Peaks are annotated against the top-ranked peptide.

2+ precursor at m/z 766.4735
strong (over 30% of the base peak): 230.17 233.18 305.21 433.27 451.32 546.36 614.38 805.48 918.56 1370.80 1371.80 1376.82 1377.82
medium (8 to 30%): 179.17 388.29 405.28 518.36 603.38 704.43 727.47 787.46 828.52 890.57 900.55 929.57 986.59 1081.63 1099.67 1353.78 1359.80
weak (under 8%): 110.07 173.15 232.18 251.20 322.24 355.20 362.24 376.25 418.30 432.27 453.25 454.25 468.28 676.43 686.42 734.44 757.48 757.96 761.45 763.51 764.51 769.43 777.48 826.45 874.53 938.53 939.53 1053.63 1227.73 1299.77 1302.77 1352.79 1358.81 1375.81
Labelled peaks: {"305.21": "tag ion", "405.28": "a1+", "433.27": "b1+", "451.32": "y1+", "518.36": "a2+", "546.36": "b2+", "603.38": "b3+", "614.38": "y2+", "676.43": "a4+", "686.42": "b4-H2O+", "704.43": "b4+", "727.47": "y3+", "757.96": "parent-NH3++", "777.48": "a5+", "787.46": "b5-H2O+", "805.48": "b5+", "828.52": "y4+", "890.57": "a6+", "900.55": "b6-H2O+", "918.56": "b6+", "929.57": "y5+", "986.59": "y6+", "1053.63": "a7+", "1081.63": "b7+", "1099.67": "y7+"}
Interpretation: (+304.21)-QLGTTIYK(+304.21)
Confidence: high, 99%
Elemental formula: C58[13C]14H120N12[15N]4O19 | Precursor mass error: +3.8 ppm | Bonds covered: 7 of 7 | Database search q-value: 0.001 | Protein match: Succinate--CoA ligase [ADP/GDP-forming] subunit alpha, mitochondrial (SUCLG1, P53597) | Observed mass: 1530.932 Da | Cleavage: one end was not made by the enzyme | Order not shown by the fragments: none

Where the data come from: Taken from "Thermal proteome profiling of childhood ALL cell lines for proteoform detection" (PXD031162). This one is from Homo sapiens. Cells heated 3 min at 8 temperatures (41–63 °C), freeze-thaw lysis, soluble fraction digested with Lys-C/trypsin, TMTpro 16-plex labeled (two cell lines per set), HiRIEF fractionation (pI 3-10), nanoLC C18 on Q Exactive HF, DDA top5 HCD. The digesting enzyme was trypsin. Acquisition details: instrument Q Exactive HF, fragmentation HCD.